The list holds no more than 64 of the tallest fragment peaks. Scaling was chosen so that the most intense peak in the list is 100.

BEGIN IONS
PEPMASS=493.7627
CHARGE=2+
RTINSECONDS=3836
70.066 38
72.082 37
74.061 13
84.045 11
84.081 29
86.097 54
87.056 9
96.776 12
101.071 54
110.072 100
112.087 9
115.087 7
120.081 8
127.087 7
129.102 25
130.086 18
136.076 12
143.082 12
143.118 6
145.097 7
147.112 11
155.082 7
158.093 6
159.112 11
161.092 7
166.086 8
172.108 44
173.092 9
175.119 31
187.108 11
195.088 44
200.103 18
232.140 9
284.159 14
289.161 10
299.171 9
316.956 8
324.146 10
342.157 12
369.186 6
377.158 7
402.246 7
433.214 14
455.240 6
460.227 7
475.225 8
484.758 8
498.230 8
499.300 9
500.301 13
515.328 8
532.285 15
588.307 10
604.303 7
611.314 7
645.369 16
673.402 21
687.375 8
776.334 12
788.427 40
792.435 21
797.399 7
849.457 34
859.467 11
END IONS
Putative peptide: HGFLVGSNR, 99%
Modified residues: none; Elemental formula: C43H67N15O12; Theoretical neutral mass: 985.5094 Da; Mass error: +1.5 ppm; Explained intensity: 42%; Bond coverage: 7 of 8; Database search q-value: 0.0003; Neutral mass: 985.511 Da
Labelled peaks:
72.082,imm V
86.097,imm L/I
87.056,imm N
110.072,imm H
112.087,imm R-NH3
120.081,imm F
158.093,y1-NH3
175.119,y1
195.088,b2
289.161,y2
324.146,b3-H2O
342.157,b3
433.214,y4
455.240,b4
484.758,p-H2O++
532.285,y5
645.369,y6
792.435,y7
849.457,y8

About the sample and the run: Cleaved with trypsin. Spectra from Q Exactive, fragmentation method HCD.